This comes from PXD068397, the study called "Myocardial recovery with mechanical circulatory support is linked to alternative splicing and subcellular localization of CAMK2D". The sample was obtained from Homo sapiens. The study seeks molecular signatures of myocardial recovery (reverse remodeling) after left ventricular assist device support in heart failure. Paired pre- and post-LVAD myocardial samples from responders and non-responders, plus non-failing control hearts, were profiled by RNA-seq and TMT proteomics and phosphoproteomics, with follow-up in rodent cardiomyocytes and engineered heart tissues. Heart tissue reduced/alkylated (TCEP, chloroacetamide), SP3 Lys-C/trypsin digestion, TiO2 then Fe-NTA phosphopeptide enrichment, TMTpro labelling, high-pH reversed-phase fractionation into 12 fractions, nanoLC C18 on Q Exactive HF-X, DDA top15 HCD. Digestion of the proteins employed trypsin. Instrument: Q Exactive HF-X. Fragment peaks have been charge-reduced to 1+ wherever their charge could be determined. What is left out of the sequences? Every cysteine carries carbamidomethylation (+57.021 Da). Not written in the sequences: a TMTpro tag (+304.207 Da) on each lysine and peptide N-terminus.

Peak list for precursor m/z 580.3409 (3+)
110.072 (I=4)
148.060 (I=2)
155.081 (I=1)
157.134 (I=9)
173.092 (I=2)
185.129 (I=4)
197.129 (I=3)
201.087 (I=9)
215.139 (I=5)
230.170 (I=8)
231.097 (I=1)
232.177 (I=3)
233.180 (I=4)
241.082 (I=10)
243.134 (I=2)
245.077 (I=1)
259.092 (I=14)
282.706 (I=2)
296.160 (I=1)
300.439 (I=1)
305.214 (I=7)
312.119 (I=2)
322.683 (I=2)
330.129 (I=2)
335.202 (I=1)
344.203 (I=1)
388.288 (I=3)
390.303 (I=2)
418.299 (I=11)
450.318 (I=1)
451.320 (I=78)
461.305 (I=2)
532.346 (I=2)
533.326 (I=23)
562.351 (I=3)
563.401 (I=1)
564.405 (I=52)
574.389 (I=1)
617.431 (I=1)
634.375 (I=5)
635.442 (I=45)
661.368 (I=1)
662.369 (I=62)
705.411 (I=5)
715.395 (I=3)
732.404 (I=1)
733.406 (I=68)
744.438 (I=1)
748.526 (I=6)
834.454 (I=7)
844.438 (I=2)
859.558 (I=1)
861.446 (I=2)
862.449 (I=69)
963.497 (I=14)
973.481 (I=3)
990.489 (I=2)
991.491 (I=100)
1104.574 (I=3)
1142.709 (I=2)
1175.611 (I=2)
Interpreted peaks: 157.134 internal LA-28, 173.092 internal EA-28, 185.129 internal LA, 201.087 internal EA, 215.139 internal Q(+0.98)L-28, 231.097 internal EQ(+0.98)-28, 241.082 internal EQ(+0.98)-18, 243.134 internal Q(+0.98)L, 245.077 internal DE, 259.092 internal EQ(+0.98), 282.706 y2(2+), 305.214 cleaved tag, 312.119 internal EAE-18, 330.129 internal EAE, 390.303 a1, 418.299 b1, 451.320 y1, 533.326 b2, 564.405 y2, 617.431 y3-18, 634.375 a3, 635.442 y3, 661.368 y9(2+), 662.369 b3, 705.411 a4, 715.395 b4-18, 733.406 b4, 748.526 y4, 834.454 a5, 844.438 b5-18, 862.449 b5, 963.497 a6, 973.481 b6-18, 991.491 b6, 1104.574 b7, 1175.611 b8
Assignment: LDEAEQ(+0.98)LALK
Reliability: 50%
Lower-ranked matches: LDEAEQ(+0.98)IALK 50%
I/L variants: identical fragment masses.
Neutral mass: 1738.001 Da